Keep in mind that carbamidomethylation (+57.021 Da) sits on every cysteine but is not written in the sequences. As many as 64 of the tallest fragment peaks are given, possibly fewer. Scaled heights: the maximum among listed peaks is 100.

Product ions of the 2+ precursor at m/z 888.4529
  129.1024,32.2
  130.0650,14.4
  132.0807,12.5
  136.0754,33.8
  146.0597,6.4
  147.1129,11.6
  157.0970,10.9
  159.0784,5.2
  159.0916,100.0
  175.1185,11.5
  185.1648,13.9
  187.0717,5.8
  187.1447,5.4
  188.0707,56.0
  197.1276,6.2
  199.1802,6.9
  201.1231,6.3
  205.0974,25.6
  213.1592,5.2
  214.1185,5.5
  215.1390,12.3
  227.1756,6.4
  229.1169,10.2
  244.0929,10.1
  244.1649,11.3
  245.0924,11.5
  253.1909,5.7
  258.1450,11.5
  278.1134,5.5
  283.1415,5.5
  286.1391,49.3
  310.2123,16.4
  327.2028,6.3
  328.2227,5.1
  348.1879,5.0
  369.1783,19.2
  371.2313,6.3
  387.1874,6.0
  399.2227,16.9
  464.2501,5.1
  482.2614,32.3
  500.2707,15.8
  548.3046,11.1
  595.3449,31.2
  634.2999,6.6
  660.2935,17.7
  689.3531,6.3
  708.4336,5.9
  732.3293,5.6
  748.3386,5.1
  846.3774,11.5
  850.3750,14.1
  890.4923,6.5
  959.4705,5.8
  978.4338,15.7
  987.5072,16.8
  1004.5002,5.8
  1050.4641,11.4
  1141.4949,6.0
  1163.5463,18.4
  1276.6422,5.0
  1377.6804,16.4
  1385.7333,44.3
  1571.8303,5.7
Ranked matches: {"GDILTLLNSTNKDWW": 0.99}
Modifications: none; Formula: C81H122N20O25; Theoretical neutral mass: 1774.8890 Da; Backbone bonds with an ion: 9 of 14; Source protein: SH3 domain-containing protein (NEMVEDRAFT_v1g9379, A7T9E3); Residues: 27-41; Taxon: Nematostella vectensis; Measured neutral mass: 1774.891 Da; Order not fixed by the main ion series: G1-I3, N8-T10, K12-D13
Assignments:
* 205.10 = y1+ +W
* 634.30 = y4+ +KDW
* 748.34 = y5+ +N
* 1050.46 = y8+ +NST
* 1163.55 = y9+ +L
* 1276.64 = y10+ +L
* 1377.68 = y11+ +T
* 689.35 = y11++
* 286.14 = b3+ +GDI
* 399.22 = b4+ +L
* 500.27 = b5+ +T
* 1385.73 = b13+
* 1571.83 = b14+ +W
* 482.26 = b5-H2O+
* 595.34 = b6-H2O+
* 708.43 = b7-H2O+
* 258.15 = a3+
* 371.23 = a4+
* 187.14 = internal LT-CO
* 197.13 = internal LT-H2O
* 199.18 = internal IL-CO
* 201.12 = internal DI-CO
* 215.14 = internal LT
* 227.18 = internal IL
* 229.12 = internal DI
* 310.21 = internal ILT-H2O
* 328.22 = internal ILT
* 159.09 = imm W

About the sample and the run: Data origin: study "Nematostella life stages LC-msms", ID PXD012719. The biological material was derived from Nematostella vectensis. The digest was prepared with trypsin. The measurements used Q Exactive as the mass spectrometer and HCD for fragmentation.